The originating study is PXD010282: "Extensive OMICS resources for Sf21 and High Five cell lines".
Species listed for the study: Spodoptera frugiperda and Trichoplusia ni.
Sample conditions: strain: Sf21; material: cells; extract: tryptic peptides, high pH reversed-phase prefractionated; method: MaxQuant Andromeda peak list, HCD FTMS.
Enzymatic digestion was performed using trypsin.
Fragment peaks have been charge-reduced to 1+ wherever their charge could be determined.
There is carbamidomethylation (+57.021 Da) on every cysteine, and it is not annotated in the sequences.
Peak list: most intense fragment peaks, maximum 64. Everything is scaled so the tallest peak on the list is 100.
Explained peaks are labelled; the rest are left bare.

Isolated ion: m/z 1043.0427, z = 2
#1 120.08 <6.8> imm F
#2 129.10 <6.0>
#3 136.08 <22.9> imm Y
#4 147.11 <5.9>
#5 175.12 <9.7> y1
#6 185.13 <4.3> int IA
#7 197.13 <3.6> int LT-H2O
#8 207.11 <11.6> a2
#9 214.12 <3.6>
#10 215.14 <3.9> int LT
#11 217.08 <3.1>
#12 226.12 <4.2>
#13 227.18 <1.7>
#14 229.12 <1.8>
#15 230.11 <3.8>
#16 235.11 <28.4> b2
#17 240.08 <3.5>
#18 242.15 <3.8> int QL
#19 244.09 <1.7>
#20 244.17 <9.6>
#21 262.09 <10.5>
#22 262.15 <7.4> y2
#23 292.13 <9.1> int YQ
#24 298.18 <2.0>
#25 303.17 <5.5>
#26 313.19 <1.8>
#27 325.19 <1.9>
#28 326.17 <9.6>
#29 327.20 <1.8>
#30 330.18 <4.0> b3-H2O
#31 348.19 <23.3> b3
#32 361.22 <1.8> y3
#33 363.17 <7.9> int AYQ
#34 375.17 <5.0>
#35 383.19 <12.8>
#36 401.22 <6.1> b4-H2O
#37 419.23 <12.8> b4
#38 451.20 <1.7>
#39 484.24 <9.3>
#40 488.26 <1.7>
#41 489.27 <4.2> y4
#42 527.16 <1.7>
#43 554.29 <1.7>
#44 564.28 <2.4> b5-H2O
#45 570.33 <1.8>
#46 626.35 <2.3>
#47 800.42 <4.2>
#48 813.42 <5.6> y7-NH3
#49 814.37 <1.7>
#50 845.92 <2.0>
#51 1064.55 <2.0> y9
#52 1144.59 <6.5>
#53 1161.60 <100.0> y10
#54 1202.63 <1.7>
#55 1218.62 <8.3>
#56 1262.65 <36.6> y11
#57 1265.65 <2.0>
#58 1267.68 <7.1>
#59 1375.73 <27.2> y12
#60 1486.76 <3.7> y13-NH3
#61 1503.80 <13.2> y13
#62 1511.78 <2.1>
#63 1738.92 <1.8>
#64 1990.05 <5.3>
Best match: SFIAYQLTPSFNNIQVSR [confident, 99%]
Modifications: none | Monoisotopic mass: 2084.0691 Da | Error: +0.8 ppm | Matched intensity: 70% | Bonds covered: 12 of 17 | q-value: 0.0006 | Precursor neutral mass: 2084.071 Da | Stretches of unproven order: S1-F2, S10-I14